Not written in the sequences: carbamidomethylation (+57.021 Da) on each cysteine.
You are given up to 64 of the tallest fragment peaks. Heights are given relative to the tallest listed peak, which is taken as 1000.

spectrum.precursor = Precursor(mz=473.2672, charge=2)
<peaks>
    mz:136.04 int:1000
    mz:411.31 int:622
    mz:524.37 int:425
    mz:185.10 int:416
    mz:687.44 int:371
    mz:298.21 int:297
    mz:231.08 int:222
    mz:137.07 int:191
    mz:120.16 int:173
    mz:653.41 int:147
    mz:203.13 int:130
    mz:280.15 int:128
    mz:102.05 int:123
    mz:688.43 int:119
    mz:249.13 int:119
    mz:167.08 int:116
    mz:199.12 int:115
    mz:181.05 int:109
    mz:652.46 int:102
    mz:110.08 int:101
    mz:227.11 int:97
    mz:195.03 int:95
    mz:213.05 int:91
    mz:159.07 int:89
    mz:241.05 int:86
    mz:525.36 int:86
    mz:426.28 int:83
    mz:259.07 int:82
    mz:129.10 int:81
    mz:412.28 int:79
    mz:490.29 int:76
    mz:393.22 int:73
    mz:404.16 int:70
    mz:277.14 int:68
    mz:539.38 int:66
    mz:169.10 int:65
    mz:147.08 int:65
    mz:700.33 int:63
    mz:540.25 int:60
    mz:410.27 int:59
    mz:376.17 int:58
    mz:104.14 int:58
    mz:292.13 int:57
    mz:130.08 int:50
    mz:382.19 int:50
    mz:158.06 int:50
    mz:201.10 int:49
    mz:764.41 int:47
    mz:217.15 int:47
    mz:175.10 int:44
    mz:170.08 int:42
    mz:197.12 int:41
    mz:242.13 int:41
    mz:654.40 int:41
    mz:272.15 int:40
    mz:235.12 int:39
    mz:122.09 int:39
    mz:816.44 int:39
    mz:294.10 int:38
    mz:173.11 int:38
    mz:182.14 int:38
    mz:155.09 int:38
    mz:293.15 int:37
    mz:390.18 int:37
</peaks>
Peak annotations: 185.10 is y1 +R[Label:13C(6)15N(4)]; 298.21 is y2 +L; 411.31 is y3 +L; 524.37 is y4 +L; 687.44 is y5 +Y; 816.44 is y6 +E; 259.07 is b2 +EE; 167.08 is y1-H2O; 280.15 is y2-H2O; 393.22 is y3-H2O; 241.05 is b2-H2O; 404.16 is b3-H2O; 102.05 is a1; 231.08 is a2; 136.04 is Imm-Y; 412.28 is y3 isotope; 525.36 is y4 isotope; 688.43 is y5 isotope
Assignment: EEYLLLR[Label:13C(6)15N(4)] [confident]
Mods: a heavy SILAC label on R7; Elemental formula: C37[13C]6H70N6[15N]4O13; Mass error: -0.8 ppm; Cleavages seen: 6 of 6; Source protein: Ras GTPase-activating-like protein IQGAP1 (IQGAP1, P46940); Protein positions: 1018-1024; Organism: Homo sapiens; Precursor neutral mass: 944.520 Da; Residues the ladder does not order: none

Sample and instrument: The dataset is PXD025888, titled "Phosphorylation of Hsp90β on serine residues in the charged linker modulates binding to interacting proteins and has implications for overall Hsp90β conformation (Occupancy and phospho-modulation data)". Material from Homo sapiens was analysed. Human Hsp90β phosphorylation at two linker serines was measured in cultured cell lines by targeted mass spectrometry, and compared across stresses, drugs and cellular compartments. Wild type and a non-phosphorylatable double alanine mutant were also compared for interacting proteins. Instrument | Orbitrap Fusion. Fragment m/z values are accurate only to about 0.5.